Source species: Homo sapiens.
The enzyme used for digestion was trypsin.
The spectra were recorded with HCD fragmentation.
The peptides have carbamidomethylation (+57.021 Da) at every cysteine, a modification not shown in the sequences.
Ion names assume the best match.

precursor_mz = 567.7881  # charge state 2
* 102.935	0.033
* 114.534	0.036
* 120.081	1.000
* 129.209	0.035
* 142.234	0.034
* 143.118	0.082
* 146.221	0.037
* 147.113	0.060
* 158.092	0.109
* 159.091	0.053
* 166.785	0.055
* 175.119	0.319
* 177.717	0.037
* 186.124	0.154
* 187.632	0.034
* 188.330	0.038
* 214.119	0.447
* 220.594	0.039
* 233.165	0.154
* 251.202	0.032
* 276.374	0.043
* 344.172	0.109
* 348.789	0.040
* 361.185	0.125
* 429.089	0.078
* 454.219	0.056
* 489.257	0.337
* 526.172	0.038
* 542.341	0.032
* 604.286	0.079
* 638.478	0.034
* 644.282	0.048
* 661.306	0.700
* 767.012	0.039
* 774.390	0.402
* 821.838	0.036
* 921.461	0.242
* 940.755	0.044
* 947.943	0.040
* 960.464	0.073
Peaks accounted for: immonium F = 120.08; y1-NH3 = 158.09; immonium W = 159.09; y1 = 175.12; a2 = 186.12; b2 = 214.12; y2-NH3 = 344.17; b3 = 361.19; y3 = 489.26; y4 = 604.29; y5-NH3 = 644.28; y5 = 661.31; b7 = 774.39; y7 = 921.46; b8 = 960.46
Candidate: [Carbamyl]-GIFLGDQWR
Certainty: 99%
Modified residues: carbamylation on the N-terminus
Formula: C52H75N15O14
Theoretical neutral mass: 1133.5618 Da
Share of listed intensity explained: 78%
Source protein: Pumilio homolog 1 (PUM1, Q14671)
Protein positions: 165-173
Protein's organism: Homo sapiens